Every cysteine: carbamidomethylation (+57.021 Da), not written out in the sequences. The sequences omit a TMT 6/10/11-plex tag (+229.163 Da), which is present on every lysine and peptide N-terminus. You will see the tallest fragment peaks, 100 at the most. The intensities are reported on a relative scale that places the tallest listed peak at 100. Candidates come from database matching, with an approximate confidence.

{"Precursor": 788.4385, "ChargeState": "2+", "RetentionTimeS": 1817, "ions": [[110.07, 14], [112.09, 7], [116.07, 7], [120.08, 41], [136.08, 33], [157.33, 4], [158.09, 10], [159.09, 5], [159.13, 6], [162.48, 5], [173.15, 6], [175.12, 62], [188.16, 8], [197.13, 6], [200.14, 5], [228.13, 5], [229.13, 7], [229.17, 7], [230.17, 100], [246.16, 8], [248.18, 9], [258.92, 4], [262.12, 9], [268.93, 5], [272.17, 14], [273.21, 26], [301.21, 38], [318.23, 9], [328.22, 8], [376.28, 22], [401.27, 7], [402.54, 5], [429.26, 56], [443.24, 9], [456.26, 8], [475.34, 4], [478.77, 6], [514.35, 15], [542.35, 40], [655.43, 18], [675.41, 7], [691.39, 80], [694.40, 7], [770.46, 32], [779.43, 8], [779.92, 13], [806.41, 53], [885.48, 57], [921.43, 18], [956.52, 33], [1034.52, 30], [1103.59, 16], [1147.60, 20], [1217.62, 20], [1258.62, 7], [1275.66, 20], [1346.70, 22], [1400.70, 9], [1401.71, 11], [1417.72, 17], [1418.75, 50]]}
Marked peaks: y1 175.12, y2 246.16, y6 691.39, y7 806.41, y8 921.43, y9 1034.52, y10 1147.60, y11 1275.66, b1 301.21, b2 429.26, b3 542.35, b4 655.43, b5 770.46, b6 885.48, b7 956.52, b8 1103.59, b9 1217.62, y1-NH3 158.09, y2-NH3 229.13, y4-NH3 456.26, y11-NH3 1258.62, a1 273.21, a2 401.27, a3 514.35, precursor-H2O++ 779.43, precursor-NH3++ 779.92, internal NL-CO 200.14, internal NL 228.13, internal FN 262.12, imm. R-NH3 112.09, imm. F 120.08, whole tag 230.17
Top candidate: AQIIDDAFNLAR (99%)
Calculated mass: 1574.8619 Da; Matched intensity: 73%; Neutral mass: 1574.862 Da; Order taken from the database: none

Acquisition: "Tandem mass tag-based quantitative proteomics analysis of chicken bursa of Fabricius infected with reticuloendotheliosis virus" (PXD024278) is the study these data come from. Species: Gallus gallus. Sample details: strain: specific-pathogen-free chicken; material: bursa of Fabricius; fraction: 5. The protease here was trypsin. Acquired on Q Exactive Plus with HCD.